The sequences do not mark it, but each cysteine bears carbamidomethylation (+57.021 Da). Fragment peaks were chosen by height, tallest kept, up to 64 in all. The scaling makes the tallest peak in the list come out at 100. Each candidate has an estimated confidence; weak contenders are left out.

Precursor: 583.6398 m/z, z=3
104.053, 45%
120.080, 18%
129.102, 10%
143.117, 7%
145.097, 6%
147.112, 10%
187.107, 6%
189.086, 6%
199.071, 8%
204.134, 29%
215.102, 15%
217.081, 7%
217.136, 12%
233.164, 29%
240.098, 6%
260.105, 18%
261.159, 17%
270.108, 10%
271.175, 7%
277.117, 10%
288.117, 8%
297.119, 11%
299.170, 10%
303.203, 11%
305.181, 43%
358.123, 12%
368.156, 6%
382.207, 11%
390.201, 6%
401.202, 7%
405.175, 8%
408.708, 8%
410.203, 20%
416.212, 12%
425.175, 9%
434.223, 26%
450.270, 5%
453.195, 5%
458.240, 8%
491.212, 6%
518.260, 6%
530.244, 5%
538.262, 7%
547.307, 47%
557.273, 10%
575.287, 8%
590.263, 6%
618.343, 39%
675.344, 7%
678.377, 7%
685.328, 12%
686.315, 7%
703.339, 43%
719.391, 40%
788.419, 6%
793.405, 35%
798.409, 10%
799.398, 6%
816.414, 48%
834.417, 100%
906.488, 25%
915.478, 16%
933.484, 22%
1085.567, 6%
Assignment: IFEQGAGLVDTALETGK
ID confidence: 99%
Explained intensity: 69%
Bonds covered: 13 of 16
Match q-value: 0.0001
Neutral mass: 1747.898 Da
Stretches of unproven order: I1-F2, G5-G7
Fragment annotation:
120.080	imm. F
129.102	y1-H2O+
147.112	y1+
187.107	y2-NH3+
189.086	int. DT-CO
199.071	int. DT-H2O
204.134	y2+
215.102	int. VD
217.081	int. DT
233.164	a2+
261.159	b2+
270.108	int. DTA-H2O
277.117	int. FE
288.117	int. DTA
299.170	int. GAGL
305.181	y3+
390.201	b3+
401.202	int. DTAL
405.175	int. FEQ
408.708	y8-H2O++
416.212	y4-H2O+
434.223	y4+
458.240	y9-H2O++
518.260	b4+
547.307	y5+
557.273	b5-H2O+
618.343	y6+
675.344	a7+
685.328	b7-H2O+
686.315	b7-NH3+
703.339	b7+
719.391	y7+
798.409	b8-H2O+
799.398	b8-NH3+
816.414	b8+
834.417	y8+
933.484	y9+

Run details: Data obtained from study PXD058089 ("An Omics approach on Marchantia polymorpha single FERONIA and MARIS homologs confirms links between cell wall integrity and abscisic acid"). The sample analysed here came from Marchantia polymorpha. Recorded for this sample: run type: fraction series; material: thallus with rhizoids; pooled conditions: Tak-1, Tak-2, Mpfer-1, Mpmri-1; extract: strong cation exchange fractionation; fraction: SCX fraction 5. enzyme=trypsin. Which instrument and fragmentation? Q Exactive Plus and HCD.